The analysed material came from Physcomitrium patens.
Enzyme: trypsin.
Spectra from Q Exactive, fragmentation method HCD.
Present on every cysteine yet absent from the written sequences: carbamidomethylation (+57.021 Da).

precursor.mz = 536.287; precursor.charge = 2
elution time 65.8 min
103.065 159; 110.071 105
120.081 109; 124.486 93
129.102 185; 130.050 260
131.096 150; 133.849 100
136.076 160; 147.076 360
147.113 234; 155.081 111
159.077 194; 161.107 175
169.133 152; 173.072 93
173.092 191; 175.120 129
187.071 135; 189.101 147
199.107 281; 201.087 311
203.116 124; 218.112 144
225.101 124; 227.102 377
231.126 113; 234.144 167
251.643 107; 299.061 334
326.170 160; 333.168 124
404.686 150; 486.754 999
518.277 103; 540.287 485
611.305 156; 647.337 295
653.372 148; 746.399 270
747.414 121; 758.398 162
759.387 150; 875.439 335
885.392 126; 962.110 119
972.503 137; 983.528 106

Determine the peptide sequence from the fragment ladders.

Precursor m/z 536.287 at 2+ works out to 1070.559 Da neutral mass.

y series from the C-terminal end, starting value H2O + H+ (19.018):
y1 147.113: +128.095 = K
y2 234.144: +87.031 = S
y(n) 647.337: +413.193 = a gap that this step does not resolve
y(n) 746.399: +99.062 = V
y(n) 875.439: +129.040 = E
y(n) 972.503: +97.064 = P
Subtract the last y ion from the whole peptide (MH+): 99.06 = V

Result: VPEV[413.193]SK, incomplete where a mass is shown.

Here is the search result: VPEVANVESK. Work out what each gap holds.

- ANVE: calculated 413.191, observed 413.193
Its calculated mass is 1070.561 Da, and the precursor gives 1070.559.

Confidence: 99%
Assigned peaks: 129.10 y1-H2O, 147.11 y1, 169.13 a2, 234.14 y2, 326.17 b3, 486.75 y9²⁺, 647.34 y6, 746.40 y7, 875.44 y8, 972.50 y9